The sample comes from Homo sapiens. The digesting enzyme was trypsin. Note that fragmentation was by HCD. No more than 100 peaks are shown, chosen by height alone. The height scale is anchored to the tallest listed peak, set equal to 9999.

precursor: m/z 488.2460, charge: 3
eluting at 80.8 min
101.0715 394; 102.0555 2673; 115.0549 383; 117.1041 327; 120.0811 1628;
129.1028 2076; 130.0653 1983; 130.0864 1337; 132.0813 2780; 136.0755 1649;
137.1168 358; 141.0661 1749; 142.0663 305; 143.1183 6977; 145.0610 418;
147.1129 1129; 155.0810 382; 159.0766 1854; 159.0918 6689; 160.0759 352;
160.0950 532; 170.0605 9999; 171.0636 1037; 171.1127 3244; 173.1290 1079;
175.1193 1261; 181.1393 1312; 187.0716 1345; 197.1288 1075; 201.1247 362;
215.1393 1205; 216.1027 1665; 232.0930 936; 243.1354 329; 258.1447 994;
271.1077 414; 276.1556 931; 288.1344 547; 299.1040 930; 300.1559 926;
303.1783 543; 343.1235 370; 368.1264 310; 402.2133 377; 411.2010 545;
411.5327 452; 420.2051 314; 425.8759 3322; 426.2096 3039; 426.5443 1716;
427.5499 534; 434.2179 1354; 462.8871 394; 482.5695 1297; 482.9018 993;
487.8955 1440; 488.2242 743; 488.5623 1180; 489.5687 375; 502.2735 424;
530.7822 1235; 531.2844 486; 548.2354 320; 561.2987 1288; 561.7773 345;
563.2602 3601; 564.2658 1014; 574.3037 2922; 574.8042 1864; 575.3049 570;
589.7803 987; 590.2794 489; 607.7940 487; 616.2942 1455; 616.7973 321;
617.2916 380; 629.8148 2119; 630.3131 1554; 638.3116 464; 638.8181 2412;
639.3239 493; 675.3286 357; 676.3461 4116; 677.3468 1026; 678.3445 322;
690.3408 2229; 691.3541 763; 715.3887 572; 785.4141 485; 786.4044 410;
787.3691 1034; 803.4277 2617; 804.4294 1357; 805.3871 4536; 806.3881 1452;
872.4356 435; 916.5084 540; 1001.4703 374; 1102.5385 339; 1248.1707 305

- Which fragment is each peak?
  147.11 = y1 +K | 276.16 = y2 +E | 561.30 = y4 +RE | 690.34 = y5 +E | 803.43 = y6 +L | 402.21 = y6++ | 916.51 = y7 +L | 502.27 = y8++ +S | 530.78 = y9++ +G | 574.30 = y10++ +S | 638.82 = y11++ +E | 129.10 = y1-H2O | 130.09 = y1-NH3 | 258.14 = y2-H2O | 785.41 = y6-H2O | 786.40 = y6-NH3 | 629.81 = y11-H2O++ | 288.13 = a2 | 482.57 = parent-NH3+++ | 232.09 = int SGS | 102.06 = imm E | 159.09 = imm W | 160.10 = imm W iso1 | 482.90 = parent-NH3+++ iso1 | 531.28 = y9++ iso1 | 574.80 = y10++ iso1 | 575.30 = y10++ iso2 | 630.31 = y11-H2O++ iso1 | 639.32 = y11++ iso1 | 804.43 = y6 iso1

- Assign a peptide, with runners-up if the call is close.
    WESGSLLEREEK (confidence 0.99)

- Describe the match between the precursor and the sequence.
  From the calculated m/z, 488.2439, an error of +4.2 ppm follows.

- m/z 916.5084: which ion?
  It is y7 at m/z 916.5084: the last 7 residues (LLEREEK), charge 1+.